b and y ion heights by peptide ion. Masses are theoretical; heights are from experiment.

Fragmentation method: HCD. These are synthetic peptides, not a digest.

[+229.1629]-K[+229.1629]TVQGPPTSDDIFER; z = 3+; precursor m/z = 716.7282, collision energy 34
[
175.119 = 50.0 <y1>
294.218 = 7.7 <b1^2>
344.742 = 30.8 <b2^2>
394.276 = 57.7 <b3^2>
451.230 = 7.7 <y3>
458.305 = 92.3 <b4^2>
486.816 = 100.0 <b5^2>
535.342 = 23.1 <b6^2>
540.254 = 7.7 <y9^2>
564.314 = 61.5 <y4>
587.428 = 7.7 <b1>
588.780 = 42.3 <y10^2>
634.392 = 11.5 <b8^2>
677.908 = 3.8 <b9^2>
679.341 = 34.6 <y5>
688.476 = 7.7 <b2>
735.422 = 30.8 <b10^2>
787.544 = 11.5 <b3>
792.935 = 92.3 <b11^2>
794.368 = 3.8 <y6>
849.477 = 19.2 <b12^2>
881.400 = 11.5 <y7>
915.603 = 15.4 <b4>
923.012 = 3.8 <b13^2>
972.624 = 15.4 <b5>
982.448 = 7.7 <y8>
987.533 = 11.5 <b14^2>
1079.500 = 23.1 <y9>
1176.553 = 7.7 <y10>
1233.575 = 15.4 <y11>
]

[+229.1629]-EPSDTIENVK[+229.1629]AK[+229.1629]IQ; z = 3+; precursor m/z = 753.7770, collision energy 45
[
147.076 = 5.0 <y1>
260.160 = 2.0 <y2>
359.213 = 100.0 <b1>
456.266 = 6.0 <b2>
523.360 = 3.0 <y5^2>
543.298 = 5.0 <b3>
572.895 = 2.0 <y6^2>
617.418 = 11.0 <y3>
629.916 = 4.0 <y7^2>
658.325 = 46.0 <b4>
688.456 = 15.0 <y4>
694.437 = 2.0 <y8^2>
759.372 = 21.0 <b5>
801.503 = 1.0 <y10^2>
821.956 = 2.0 <b11^2>
872.456 = 7.0 <b6>
902.533 = 1.0 <y12^2>
951.059 = 1.0 <y13^2>
1001.499 = 7.0 <b7>
1045.713 = 4.0 <y5>
1115.542 = 8.0 <b8>
1214.610 = 4.0 <b9>
]

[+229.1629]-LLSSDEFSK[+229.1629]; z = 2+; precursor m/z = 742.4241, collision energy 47
[
343.254 = 100.0 <b1>
376.276 = 24.0 <y1>
456.338 = 25.0 <b2>
463.308 = 19.0 <y2>
543.370 = 9.0 <b3>
610.376 = 9.0 <y3>
630.402 = 2.0 <b4>
739.419 = 6.0 <y4>
745.429 = 22.0 <b5>
854.446 = 2.0 <y5>
874.472 = 7.0 <b6>
941.478 = 2.0 <y6>
1021.540 = 1.0 <b7>
1028.510 = 2.0 <y7>
1141.594 = 1.0 <y8>
]

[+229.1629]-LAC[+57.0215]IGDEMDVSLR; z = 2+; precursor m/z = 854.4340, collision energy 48
[
175.119 = 100.0 <y1>
288.203 = 17.0 <y2>
343.254 = 92.0 <b1>
375.235 = 15.0 <y3>
414.291 = 62.0 <b2>
474.303 = 92.0 <y4>
574.322 = 58.0 <b3>
589.330 = 5.0 <y5>
687.406 = 9.0 <b4>
720.371 = 8.0 <y6>
744.428 = 6.0 <b5>
849.413 = 14.0 <y7>
859.455 = 28.0 <b6>
964.440 = 2.0 <y8>
988.497 = 11.0 <b7>
1021.462 = 2.0 <y9>
1134.546 = 2.0 <y10>
1234.565 = 6.0 <b9>
]

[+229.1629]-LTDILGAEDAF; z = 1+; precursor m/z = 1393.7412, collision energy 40
[
343.254 = 21.0 <b1>
444.302 = 9.0 <b2>
559.329 = 100.0 <b3>
672.413 = 8.0 <b4>
785.497 = 2.0 <b5>
842.518 = 2.0 <b6>
]

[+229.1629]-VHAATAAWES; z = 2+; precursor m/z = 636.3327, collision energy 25
[
235.092 = 7.0 <y2>
329.239 = 1.0 <b1>
355.213 = 5.0 <b5^2>
390.732 = 27.0 <b6^2>
421.172 = 14.0 <y3>
426.250 = 100.0 <b7^2>
466.298 = 3.0 <b2>
519.290 = 45.0 <b8^2>
537.335 = 3.0 <b3>
583.811 = 87.0 <b9^2>
709.419 = 6.0 <b5>
780.457 = 12.0 <b6>
851.494 = 55.0 <b7>
1037.573 = 11.0 <b8>
]

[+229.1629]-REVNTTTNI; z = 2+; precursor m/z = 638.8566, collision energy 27
[
246.145 = 21.0 <y2>
347.193 = 13.0 <y3>
364.716 = 6.0 <b4^2>
415.240 = 5.0 <b5^2>
448.240 = 4.0 <y4>
465.764 = 10.0 <b6^2>
515.314 = 7.0 <b2>
516.288 = 40.0 <b7^2>
549.288 = 4.0 <y5>
573.309 = 100.0 <b8^2>
728.425 = 5.0 <b4>
829.473 = 4.0 <b5>
930.521 = 9.0 <b6>
1031.568 = 16.0 <b7>
]

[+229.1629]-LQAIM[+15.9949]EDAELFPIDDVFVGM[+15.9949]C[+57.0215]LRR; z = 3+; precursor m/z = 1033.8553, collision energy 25
[
175.119 = 18.2 <y1>
343.254 = 27.3 <b1>
471.313 = 18.2 <b2>
542.350 = 9.1 <b3>
577.302 = 90.9 <y9^2>
634.816 = 100.0 <y10^2>
655.434 = 18.2 <b4>
797.397 = 9.1 <y13^2>
927.474 = 18.2 <y15^2>
931.512 = 9.1 <b6>
1027.514 = 54.5 <y17^2>
1046.539 = 36.4 <b7>
1246.619 = 18.2 <b9>
1379.156 = 9.1 <y23^2>
1506.771 = 9.1 <b11>
]

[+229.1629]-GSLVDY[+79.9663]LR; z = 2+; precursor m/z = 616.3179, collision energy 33
[
175.119 = 68.0 <y1>
287.192 = 14.0 <b1>
288.203 = 6.0 <y2>
374.224 = 16.0 <b2>
473.226 = 2.0 <y7^2>
487.308 = 25.0 <b3>
531.233 = 84.0 <y3>
586.376 = 32.0 <b4>
646.260 = 13.0 <y4>
701.403 = 100.0 <b5>
745.328 = 13.0 <y5>
858.412 = 8.0 <y6>
944.433 = 28.0 <b6>
945.444 = 18.0 <y7>
1057.517 = 21.0 <b7>
]

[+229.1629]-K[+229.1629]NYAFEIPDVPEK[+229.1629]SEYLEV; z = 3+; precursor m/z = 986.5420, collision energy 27
[
247.129 = 1.0 <y2>
432.771 = 2.0 <b3^2>
468.289 = 5.0 <b4^2>
541.824 = 5.0 <b5^2>
606.345 = 54.0 <b6^2>
661.856 = 9.0 <y9^2>
662.887 = 100.0 <b7^2>
711.413 = 3.0 <b8^2>
768.927 = 27.0 <b9^2>
817.430 = 21.0 <y12^2>
818.461 = 28.0 <b10^2>
873.972 = 2.0 <y13^2>
931.509 = 1.0 <b12^2>
935.571 = 1.0 <b4>
1082.640 = 1.0 <b5>
1096.609 = 1.0 <y7>
1110.138 = 2.0 <b13^2>
1211.682 = 6.0 <b6>
1218.175 = 1.0 <b15^2>
1322.704 = 18.0 <y9>
1324.767 = 13.0 <b7>
1356.249 = 1.0 <b17^2>
1421.773 = 3.0 <y10>
1536.799 = 1.0 <y11>
1633.852 = 11.0 <y12>
]

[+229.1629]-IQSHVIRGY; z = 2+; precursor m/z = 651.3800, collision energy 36
[
182.081 = 19.0 <y1>
343.254 = 35.0 <b1>
348.206 = 100.0 <b4^2>
372.711 = 8.0 <y6^2>
395.204 = 15.0 <y3>
397.740 = 42.0 <b5^2>
454.282 = 5.0 <b6^2>
471.313 = 27.0 <b2>
508.288 = 18.0 <y4>
532.332 = 36.0 <b7^2>
558.345 = 44.0 <b3>
607.356 = 14.0 <y5>
695.404 = 80.0 <b4>
744.415 = 25.0 <y6>
794.472 = 47.0 <b5>
831.447 = 44.0 <y7>
907.556 = 18.0 <b6>
959.506 = 81.0 <y8>
]

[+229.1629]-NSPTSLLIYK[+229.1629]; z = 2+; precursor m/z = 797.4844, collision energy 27
[
344.213 = 49.0 <b1>
376.276 = 72.0 <y1>
431.245 = 93.0 <b2>
539.339 = 100.0 <y2>
629.346 = 11.0 <b4>
652.423 = 42.0 <y3>
716.378 = 13.0 <b5>
765.507 = 39.0 <y4>
829.462 = 38.0 <b6>
878.591 = 13.0 <y5>
942.546 = 58.0 <b7>
965.623 = 14.0 <y6>
1055.630 = 50.0 <b8>
1163.724 = 58.0 <y8>
1218.693 = 22.0 <b9>
1250.756 = 25.0 <y9>
]

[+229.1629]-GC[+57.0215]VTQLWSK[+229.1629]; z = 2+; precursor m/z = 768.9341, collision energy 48
[
287.192 = 41.0 <b1>
376.276 = 31.0 <y1>
447.222 = 100.0 <b2>
463.308 = 36.0 <y2>
546.291 = 39.0 <b3>
647.338 = 37.0 <b4>
649.387 = 19.0 <y3>
762.471 = 7.0 <y4>
775.397 = 44.0 <b5>
888.481 = 8.0 <b6>
890.530 = 2.0 <y5>
991.577 = 1.0 <y6>
1074.560 = 1.0 <b7>
]